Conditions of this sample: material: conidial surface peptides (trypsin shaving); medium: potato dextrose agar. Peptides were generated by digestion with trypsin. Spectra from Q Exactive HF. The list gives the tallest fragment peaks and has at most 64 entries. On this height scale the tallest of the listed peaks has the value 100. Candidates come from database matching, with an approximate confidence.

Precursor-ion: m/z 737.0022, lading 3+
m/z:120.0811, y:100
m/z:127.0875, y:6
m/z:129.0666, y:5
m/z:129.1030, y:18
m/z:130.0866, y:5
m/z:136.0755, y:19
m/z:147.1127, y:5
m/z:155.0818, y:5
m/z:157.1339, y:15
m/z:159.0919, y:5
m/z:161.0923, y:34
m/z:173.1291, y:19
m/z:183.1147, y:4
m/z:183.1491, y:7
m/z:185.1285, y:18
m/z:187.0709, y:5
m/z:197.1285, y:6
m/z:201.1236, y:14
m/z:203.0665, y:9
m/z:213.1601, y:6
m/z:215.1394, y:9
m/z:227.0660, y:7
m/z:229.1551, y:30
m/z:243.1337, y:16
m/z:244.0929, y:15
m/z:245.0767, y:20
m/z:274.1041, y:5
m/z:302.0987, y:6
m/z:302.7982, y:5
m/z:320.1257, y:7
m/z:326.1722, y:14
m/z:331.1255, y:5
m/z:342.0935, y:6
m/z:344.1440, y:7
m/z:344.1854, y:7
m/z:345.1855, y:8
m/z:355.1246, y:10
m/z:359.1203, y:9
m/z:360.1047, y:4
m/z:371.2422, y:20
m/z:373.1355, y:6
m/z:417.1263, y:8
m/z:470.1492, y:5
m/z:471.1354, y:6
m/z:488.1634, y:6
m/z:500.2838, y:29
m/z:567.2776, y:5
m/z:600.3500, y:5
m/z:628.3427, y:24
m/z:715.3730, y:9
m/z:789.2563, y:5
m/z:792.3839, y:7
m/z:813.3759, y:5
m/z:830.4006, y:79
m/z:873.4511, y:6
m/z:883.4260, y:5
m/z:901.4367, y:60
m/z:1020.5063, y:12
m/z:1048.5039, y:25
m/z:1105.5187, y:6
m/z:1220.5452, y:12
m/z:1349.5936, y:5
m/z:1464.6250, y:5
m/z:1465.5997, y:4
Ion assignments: 161.0923 (y(2) +AA), 371.2422 (b(3) +RTI), 500.2838 (b(4) +E), 628.3427 (b(5) +Q), 715.3730 (b(6) +S), 830.4006 (b(7) +D), 901.4367 (b(8) +A), 1048.5039 (b(9) +F), 1105.5187 (b(10) +G), 1220.5452 (b(11) +D), 1349.5936 (b(12) +E), 1464.6250 (b(13) +D), 813.3759 (b(7)-NH3), 883.4260 (b(8)-H2O), 600.3500 (a(5)), 1020.5063 (a(9)), 157.1339 (int. LA-CO), 185.1285 (int. LA), 187.0709 (int. DA), 197.1285 (int. TI-H2O), 203.0665 (int. SD), 213.1601 (int. VL), 215.1394 (int. TI), 227.0660 (int. DE-H2O), 243.1337 (int. IE), 244.0929 (int. DQ), 245.0767 (int. DE), 274.1041 (int. SDA), 302.0987 (int. GDE), 320.1257 (int. FGD), 331.1255 (int. QSD), 342.0935 (int. DED-H2O), 344.1440 (int. DEV), 355.1246 (int. EDQ-H2O), 359.1203 (int. DQD), 360.1047 (int. DED), 373.1355 (int. EDQ), 417.1263 (int. GDED), 488.1634 (int. DEDQ), 120.0811 (immonium F)
Proposed peptides:
  RTIEQSDAFGDEDQDEVLAA (confidence 99%)
Modified residues: none
Calculated mass: 2207.9818 Da
Error: +1.3 ppm
Intensity explained: 75%
Bond coverage: 12 of 19
Neutral mass: 2207.985 Da
Termini: one end was not made by the enzyme
Residues whose order the peaks leave open: R1-I3, Q14-L18